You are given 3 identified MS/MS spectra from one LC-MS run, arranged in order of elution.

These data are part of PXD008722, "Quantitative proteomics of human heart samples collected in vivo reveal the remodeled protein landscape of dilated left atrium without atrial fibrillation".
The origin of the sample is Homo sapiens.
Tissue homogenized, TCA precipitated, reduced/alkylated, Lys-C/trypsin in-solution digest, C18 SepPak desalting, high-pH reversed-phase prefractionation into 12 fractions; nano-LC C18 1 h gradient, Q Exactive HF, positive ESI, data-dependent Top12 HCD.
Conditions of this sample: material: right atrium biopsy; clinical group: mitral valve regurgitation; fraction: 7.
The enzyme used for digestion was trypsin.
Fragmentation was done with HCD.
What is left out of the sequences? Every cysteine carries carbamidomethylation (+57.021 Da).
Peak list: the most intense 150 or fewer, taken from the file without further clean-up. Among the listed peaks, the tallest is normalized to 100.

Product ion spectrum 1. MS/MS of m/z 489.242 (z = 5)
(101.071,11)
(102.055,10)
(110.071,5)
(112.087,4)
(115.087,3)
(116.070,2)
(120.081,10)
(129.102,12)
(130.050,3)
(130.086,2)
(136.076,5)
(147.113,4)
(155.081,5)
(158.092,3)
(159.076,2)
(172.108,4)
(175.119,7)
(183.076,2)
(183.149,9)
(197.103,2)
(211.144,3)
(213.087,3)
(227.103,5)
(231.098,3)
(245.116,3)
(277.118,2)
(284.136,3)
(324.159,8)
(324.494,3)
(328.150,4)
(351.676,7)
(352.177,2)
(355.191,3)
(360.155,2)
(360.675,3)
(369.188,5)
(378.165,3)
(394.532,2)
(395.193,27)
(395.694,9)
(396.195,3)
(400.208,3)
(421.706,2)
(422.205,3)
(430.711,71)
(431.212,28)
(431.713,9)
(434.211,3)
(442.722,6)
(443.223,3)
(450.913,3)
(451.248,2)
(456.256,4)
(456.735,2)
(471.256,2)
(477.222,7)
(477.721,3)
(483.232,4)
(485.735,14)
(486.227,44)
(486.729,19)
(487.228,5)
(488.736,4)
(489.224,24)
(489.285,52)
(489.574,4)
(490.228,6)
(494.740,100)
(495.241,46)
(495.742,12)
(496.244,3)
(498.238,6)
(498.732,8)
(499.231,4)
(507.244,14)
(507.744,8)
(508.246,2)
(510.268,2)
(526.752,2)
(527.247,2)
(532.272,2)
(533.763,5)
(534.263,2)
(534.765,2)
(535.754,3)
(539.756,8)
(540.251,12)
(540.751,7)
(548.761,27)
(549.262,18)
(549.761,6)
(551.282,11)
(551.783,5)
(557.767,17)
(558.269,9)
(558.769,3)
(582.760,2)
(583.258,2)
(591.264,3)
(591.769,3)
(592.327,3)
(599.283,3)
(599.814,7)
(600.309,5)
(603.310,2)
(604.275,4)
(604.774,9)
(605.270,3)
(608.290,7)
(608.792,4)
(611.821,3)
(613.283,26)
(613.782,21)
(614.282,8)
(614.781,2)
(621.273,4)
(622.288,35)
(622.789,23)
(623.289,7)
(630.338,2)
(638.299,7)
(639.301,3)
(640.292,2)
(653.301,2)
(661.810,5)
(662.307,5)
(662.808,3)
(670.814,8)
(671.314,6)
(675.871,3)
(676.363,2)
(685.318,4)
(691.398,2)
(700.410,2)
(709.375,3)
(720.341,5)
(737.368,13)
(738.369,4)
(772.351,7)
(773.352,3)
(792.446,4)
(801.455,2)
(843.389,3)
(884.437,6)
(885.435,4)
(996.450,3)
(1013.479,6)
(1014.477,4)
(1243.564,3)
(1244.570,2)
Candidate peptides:
- QTDRHVFETEPLQASGRPCGR isolated at M+1 - 99%
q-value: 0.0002 | Protein: Xin actin-binding repeat-containing protein 1 (XIRP1, Q702N8)
Identified fragments:
175.12  y1
245.12  y4 2+
351.68  y6 2+
395.19  y7 2+
430.71  y8 2+
494.74  y9 2+
551.28  y10 2+
599.81  y11 2+
400.21  y11 3+
638.30  b5
737.37  b6
369.19  b6 2+
884.44  b7
442.72  b7 2+
1013.48  b8
507.24  b8 2+
557.77  b9 2+
1243.56  b10
622.29  b10 2+
670.81  b11 2+
158.09  y1-NH3
685.32  y6-NH3
772.35  y7-NH3
843.39  y8-NH3
421.71  y8-H2O 2+
485.74  y9-H2O 2+
486.23  y9-NH3 2+
213.09  b2-NH3
483.23  b4-H2O
621.27  b5-NH3
720.34  b6-NH3
360.68  b6-NH3 2+
434.21  b7-NH3 2+
996.45  b8-NH3
498.24  b8-H2O 2+
498.73  b8-NH3 2+
548.76  b9-H2O 2+
613.28  b10-H2O 2+
661.81  b11-H2O 2+
662.31  b11-NH3 2+
101.07  a1
709.38  a6
159.08  internal AS
183.15  internal PL-CO
211.14  internal PL
227.10  internal EP
231.10  internal ET
277.12  internal FE
328.15  internal TEP
360.16  internal FET-H2O
378.17  internal FET
102.06  imm(E)
110.07  imm(H)
112.09  imm(R-NH3)
120.08  imm(F)
352.18  y6 2+ isotope
395.69  y7 2+ isotope
396.20  y7 2+ 2nd isotope
422.21  y8-H2O 2+ isotope
431.21  y8 2+ isotope
431.71  y8 2+ 2nd isotope
443.22  b7 2+ isotope
486.73  y9-NH3 2+ isotope
487.23  y9-NH3 2+ 2nd isotope
495.24  y9 2+ isotope
495.74  y9 2+ 2nd isotope
496.24  y9 2+ 3rd isotope
499.23  b8-NH3 2+ isotope
507.74  b8 2+ isotope
508.25  b8 2+ 2nd isotope
549.26  b9-H2O 2+ isotope
549.76  b9-H2O 2+ 2nd isotope
551.78  y10 2+ isotope
558.27  b9 2+ isotope
558.77  b9 2+ 2nd isotope
613.78  b10-H2O 2+ isotope
614.28  b10-H2O 2+ 2nd isotope
614.78  b10-H2O 2+ 3rd isotope
622.79  b10 2+ isotope
623.29  b10 2+ 2nd isotope
639.30  b5 isotope
662.81  b11-NH3 2+ isotope
671.31  b11 2+ isotope
738.37  b6 isotope
773.35  y7-NH3 isotope
885.44  b7 isotope
1014.48  b8 isotope
1244.57  b10 isotope

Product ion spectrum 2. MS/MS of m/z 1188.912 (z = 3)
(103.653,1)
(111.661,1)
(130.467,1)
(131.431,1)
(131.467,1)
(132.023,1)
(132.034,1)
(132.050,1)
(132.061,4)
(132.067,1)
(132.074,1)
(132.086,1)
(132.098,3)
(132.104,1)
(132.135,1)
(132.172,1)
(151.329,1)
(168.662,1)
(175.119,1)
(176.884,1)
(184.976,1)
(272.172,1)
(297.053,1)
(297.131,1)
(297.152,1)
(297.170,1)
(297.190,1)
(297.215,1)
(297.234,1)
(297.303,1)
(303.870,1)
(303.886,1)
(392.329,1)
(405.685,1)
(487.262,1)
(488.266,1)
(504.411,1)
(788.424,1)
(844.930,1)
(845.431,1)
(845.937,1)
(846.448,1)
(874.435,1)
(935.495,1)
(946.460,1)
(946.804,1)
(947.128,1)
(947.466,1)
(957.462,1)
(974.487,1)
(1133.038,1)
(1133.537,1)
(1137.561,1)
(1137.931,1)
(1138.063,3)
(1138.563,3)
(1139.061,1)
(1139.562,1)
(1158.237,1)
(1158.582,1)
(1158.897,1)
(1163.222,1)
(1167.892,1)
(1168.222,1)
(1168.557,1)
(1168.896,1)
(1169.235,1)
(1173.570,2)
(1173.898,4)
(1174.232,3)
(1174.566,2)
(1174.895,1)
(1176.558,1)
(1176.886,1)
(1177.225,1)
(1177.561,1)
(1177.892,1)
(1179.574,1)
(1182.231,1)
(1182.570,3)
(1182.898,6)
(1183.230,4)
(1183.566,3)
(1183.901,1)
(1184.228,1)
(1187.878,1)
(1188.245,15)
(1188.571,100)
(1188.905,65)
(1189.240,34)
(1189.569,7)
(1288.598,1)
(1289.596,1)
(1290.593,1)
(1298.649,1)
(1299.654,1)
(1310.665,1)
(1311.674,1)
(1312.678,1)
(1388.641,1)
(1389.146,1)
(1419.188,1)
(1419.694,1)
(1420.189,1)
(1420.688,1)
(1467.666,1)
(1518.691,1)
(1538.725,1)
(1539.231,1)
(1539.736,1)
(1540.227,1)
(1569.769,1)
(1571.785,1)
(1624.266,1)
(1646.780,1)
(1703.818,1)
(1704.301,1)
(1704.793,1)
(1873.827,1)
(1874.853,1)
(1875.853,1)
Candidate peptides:
- RATTVTGTPCQDWAAQEPHRHSIFTPETNPR isolated at M+3 - 90%
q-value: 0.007 | Protein: Plasminogen (PLG, P00747)
Identified fragments:
175.12  y1
272.17  y2
487.26  y4
1298.65  y11
844.93  y14 2+
1137.56  y19 2+
788.42  b8
1173.57  b11
1288.60  b12
1182.23  parent-NH3 3+
488.27  y4 isotope
845.43  y14 2+ isotope
845.94  y14 2+ 2nd isotope
1138.06  y19 2+ isotope
1138.56  y19 2+ 2nd isotope
1139.06  y19 2+ 3rd isotope
1174.57  b11 isotope
1182.57  parent-NH3 3+ isotope
1182.90  parent-NH3 3+ 2nd isotope
1183.23  parent-NH3 3+ 3rd isotope
1289.60  b12 isotope
1290.59  b12 2nd isotope
1299.65  y11 isotope

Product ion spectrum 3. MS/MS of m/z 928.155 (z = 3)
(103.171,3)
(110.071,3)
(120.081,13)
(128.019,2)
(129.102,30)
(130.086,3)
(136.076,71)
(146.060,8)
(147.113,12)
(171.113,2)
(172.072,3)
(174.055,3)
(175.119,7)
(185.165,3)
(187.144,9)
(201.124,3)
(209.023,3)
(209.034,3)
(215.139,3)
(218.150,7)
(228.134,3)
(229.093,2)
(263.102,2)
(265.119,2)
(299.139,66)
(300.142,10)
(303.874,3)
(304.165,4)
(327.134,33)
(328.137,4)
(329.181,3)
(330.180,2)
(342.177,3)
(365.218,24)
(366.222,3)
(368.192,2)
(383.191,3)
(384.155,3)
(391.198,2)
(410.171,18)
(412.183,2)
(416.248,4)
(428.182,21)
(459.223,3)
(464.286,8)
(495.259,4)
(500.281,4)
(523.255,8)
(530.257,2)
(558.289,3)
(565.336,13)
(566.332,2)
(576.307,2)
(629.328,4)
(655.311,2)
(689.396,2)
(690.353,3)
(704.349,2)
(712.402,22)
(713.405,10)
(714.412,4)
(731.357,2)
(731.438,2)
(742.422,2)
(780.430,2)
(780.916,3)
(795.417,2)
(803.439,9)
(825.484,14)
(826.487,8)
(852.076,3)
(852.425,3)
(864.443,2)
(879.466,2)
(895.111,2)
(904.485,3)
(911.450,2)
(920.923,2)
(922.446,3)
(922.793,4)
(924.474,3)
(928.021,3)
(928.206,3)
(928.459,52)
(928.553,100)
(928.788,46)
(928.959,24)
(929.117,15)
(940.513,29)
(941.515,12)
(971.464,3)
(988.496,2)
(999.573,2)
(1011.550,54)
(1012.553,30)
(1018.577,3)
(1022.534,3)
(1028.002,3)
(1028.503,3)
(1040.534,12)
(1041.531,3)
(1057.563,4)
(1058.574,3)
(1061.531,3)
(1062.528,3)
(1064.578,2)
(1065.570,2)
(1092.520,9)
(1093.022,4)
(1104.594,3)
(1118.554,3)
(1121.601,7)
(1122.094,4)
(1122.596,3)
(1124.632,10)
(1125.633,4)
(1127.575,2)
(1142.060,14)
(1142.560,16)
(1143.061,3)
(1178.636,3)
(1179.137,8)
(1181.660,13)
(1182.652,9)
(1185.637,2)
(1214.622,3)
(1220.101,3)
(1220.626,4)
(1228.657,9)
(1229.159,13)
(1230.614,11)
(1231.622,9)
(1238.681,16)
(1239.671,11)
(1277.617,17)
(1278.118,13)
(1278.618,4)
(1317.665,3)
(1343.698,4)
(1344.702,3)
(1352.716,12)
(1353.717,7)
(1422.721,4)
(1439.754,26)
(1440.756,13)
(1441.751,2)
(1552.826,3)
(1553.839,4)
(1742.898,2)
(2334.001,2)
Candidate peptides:
- YYTLNGSKLW[+3.9949]ISNGGLADIFTVFAK - 90%
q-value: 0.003 | Protein: Very long-chain specific acyl-CoA dehydrogenase, mitochondrial (ACADVL, P49748)
Identified fragments:
147.11  y1
218.15  y2
365.22  y3
464.29  y4
565.34  y5
712.40  y6
825.48  y7
940.51  y8
1011.55  y9
1124.63  y10
1181.66  y11
1238.68  y12
1352.72  y13
1439.75  y14
1552.83  y15
1742.90  y16
1064.58  y20 2+
1121.60  y21 2+
1228.66  y23 2+
327.13  b2
428.18  b3
655.31  b5
1040.53  b9
1230.61  b10
1343.70  b11
129.10  y1-H2O
130.09  y1-NH3
201.12  y2-NH3
1422.72  y14-NH3
410.17  b3-H2O
523.26  b4-H2O
1022.53  b9-H2O
299.14  a2
171.11  internal GL
172.07  internal NG
187.14  internal TL-CO
215.14  internal TL
228.13  internal LN
229.09  internal NGG
265.12  internal YT
304.17  internal LW[+3.9949]
329.18  internal TLN
342.18  internal NGGL
391.20  internal W[+3.9949]IS
495.26  internal FTVF
120.08  imm(F)
136.08  imm(Y)
300.14  a2 isotope
328.14  b2 isotope
366.22  y3 isotope
713.41  y6 isotope
714.41  y6 2nd isotope
826.49  y7 isotope
941.52  y8 isotope
1012.55  y9 isotope
1041.53  b9 isotope
1122.09  y21 2+ isotope
1122.60  y21 2+ 2nd isotope
1125.63  y10 isotope
1229.16  y23 2+ isotope
1231.62  b10 isotope
1344.70  b11 isotope
1353.72  y13 isotope
1440.76  y14 isotope
1441.75  y14 2nd isotope
1553.84  y15 isotope